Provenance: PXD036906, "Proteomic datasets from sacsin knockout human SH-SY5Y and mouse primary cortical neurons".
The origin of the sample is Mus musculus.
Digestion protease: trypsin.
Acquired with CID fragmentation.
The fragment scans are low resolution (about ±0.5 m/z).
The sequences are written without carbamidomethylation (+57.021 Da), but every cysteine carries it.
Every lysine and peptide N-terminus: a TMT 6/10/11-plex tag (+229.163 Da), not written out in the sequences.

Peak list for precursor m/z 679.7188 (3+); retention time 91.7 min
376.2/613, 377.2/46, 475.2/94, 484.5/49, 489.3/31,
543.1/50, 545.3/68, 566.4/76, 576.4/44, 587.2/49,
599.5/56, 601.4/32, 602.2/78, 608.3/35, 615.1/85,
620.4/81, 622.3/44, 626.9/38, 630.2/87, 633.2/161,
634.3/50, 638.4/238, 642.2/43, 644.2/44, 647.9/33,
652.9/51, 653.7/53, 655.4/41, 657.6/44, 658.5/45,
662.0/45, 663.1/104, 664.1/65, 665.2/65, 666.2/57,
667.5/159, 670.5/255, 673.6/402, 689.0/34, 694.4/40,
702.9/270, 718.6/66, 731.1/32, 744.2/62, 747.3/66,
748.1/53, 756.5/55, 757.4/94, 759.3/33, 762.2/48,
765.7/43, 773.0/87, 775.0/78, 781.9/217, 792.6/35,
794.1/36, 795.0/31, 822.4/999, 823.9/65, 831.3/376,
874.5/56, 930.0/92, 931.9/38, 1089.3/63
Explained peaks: [(376.2, "y1"), (475.2, "y2"), (576.4, "y3"), (633.2, "y4"), (642.2, "b4"), (638.4, "b10(2+)"), (702.9, "b11(2+)"), (781.9, "b13(2+)"), (831.3, "b14(2+)"), (773.0, "b13-H2O(2+)"), (822.4, "b14-H2O(2+)"), (673.6, "prec-H2O(3+)"), (377.2, "y1 iso1"), (634.3, "y4 iso1")]
Leading candidate: VLSIGEGGFWEGTVK
Reliability: 99%
Calculated mass: 2036.1348 Da
Share of listed intensity explained: 55%
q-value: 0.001
Protein match: SH3 and multiple ankyrin repeat domains protein 3 (Shank3, Q4ACU6)
Organism: Mus musculus
Measured neutral mass: 2036.135 Da
Residues whose order the peaks leave open: V1-I4, G5-W10